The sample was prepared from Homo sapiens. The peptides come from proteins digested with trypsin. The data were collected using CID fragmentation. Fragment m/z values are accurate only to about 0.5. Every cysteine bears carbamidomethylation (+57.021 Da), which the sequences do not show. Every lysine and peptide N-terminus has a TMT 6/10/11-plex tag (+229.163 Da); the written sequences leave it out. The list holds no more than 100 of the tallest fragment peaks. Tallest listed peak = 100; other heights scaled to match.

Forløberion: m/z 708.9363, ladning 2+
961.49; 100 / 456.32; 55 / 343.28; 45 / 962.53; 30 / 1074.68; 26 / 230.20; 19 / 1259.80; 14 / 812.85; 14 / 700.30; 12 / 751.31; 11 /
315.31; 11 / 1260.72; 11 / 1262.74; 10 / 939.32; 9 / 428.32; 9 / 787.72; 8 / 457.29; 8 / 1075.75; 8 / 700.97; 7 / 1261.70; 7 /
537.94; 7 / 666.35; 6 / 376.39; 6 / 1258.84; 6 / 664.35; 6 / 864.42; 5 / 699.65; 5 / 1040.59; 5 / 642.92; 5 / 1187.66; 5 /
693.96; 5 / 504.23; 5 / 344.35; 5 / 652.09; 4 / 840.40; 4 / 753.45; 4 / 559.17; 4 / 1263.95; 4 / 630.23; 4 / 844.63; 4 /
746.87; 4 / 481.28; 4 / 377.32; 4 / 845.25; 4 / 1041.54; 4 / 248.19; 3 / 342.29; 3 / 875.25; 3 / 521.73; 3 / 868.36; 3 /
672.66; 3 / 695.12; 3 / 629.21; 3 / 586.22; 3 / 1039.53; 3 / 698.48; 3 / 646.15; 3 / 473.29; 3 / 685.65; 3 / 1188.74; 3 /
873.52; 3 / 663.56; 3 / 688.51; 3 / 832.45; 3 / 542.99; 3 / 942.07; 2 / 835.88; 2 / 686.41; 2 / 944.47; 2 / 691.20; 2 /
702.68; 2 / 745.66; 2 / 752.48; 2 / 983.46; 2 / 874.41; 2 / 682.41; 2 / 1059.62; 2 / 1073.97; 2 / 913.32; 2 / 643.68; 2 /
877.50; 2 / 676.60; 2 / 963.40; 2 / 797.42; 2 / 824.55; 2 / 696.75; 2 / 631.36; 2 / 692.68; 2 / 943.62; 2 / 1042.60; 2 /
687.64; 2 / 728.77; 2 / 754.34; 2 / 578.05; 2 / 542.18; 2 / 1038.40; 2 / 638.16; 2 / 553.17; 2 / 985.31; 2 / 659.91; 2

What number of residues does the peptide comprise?
Peptide length = 8 residues.

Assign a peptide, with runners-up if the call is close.
LLPLSCQK, 99%

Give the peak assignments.
504.23 y2
664.35 y3
751.31 y4
864.42 y5
961.49 y6
1074.68 y7
343.28 b1
456.32 b2
666.35 b4
753.45 b5
944.47 y6-NH3
315.31 a1
428.32 a2
457.29 b2 isotope
752.48 y4 isotope
754.34 b5 isotope
962.53 y6 isotope
1075.75 y7 isotope

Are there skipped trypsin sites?
The peptide contains none.

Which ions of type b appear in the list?
b1, b2, b4 and b5.